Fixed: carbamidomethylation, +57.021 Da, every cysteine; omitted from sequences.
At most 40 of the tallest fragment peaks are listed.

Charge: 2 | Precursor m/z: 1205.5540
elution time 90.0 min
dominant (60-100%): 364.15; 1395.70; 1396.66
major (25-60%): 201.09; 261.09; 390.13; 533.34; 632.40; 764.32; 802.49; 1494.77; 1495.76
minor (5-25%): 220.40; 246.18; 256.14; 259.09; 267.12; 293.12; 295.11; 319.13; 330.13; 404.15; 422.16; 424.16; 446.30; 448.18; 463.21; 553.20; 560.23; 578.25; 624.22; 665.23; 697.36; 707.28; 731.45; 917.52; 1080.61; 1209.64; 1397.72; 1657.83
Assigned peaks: b2 201.09; y2 246.18; internal-EE 259.09; internal-ME 261.09; internal-EY 293.12; b3 364.15; internal-MEE 390.13; y4 446.30; y5 533.34; y6 632.40; y8 802.49; y9 917.52; y10 1080.61; y11 1209.64; y13 1395.70; y14 1494.77; y14 M+1 1495.76; y15 1657.83
Assignment: AEYMEEYVGEEYDAVVSSIVK
Estimated probability: 99%
Next best: n/a
Mods: none; Error: +0.0 ppm; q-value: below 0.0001; Order not fixed by the main ion series: A1-E2, M4-E6, G9-E10, A14-V15, S18-I19, V20-K21

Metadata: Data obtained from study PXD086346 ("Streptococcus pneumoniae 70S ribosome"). The specimen is from Streptococcus pneumoniae TIGR4. Experimental condition: strain: TIGR4; material: purified 70S ribosome; genotype: wild type; extract: in-gel trypsin digest, three gel slices. Protein digestion was performed with trypsin. The experiment used Q Exactive HF as its mass spectrometer.